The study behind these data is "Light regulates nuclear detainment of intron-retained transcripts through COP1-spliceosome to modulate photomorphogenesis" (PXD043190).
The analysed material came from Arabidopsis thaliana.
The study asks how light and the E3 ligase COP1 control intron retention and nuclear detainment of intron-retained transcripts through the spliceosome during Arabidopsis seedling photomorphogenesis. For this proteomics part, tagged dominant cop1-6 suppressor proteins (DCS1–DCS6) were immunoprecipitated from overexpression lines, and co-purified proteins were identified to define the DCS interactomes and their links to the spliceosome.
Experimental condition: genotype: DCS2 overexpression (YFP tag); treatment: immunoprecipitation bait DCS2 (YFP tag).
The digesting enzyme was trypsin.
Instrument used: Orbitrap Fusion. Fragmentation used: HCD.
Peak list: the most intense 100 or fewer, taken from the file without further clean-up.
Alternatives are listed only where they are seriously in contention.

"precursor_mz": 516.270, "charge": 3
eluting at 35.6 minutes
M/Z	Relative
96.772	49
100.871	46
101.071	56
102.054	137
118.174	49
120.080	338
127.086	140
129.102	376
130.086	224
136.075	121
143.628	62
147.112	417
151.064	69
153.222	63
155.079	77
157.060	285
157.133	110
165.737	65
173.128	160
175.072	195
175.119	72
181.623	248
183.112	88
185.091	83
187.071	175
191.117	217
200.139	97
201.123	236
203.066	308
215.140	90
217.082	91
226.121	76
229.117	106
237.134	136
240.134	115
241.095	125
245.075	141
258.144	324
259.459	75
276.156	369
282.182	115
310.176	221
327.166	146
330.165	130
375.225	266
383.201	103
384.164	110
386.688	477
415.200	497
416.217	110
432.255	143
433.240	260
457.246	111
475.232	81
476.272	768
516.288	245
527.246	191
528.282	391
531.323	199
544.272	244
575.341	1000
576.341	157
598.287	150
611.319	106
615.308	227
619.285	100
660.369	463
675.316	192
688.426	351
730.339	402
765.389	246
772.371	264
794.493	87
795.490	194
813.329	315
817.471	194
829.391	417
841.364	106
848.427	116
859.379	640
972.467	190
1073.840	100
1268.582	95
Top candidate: KTDAQADEIVTVEK, very high
Mods: none
Chemical formula: C65H111N17O26
Matched intensity: 42%
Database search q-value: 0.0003
Measured neutral mass: 1545.788 Da
Order not fixed by the main ion series: K1-A4
Fragment assignments: y5 (575.341) | y4 (476.272) | b8 (859.379) | y1 (147.112) | b7 (730.339) | y1-H2O (129.102) | y2 (276.156) | y6 (688.426) | y2-H2O (258.144) | y3 (375.225) | b5 (544.272) | b6 (615.308) | y1-NH3 (130.086) | y7 (817.471) | b5-NH3 (527.246) | b9 (972.467) | y5+i (576.341) | b6-NH3 (598.287) | b3-H2O (327.166) | Imm-E (102.054) | int. TVE (330.165) | b4 (416.217) | b8-H2O (841.364) | Imm-Q (101.071)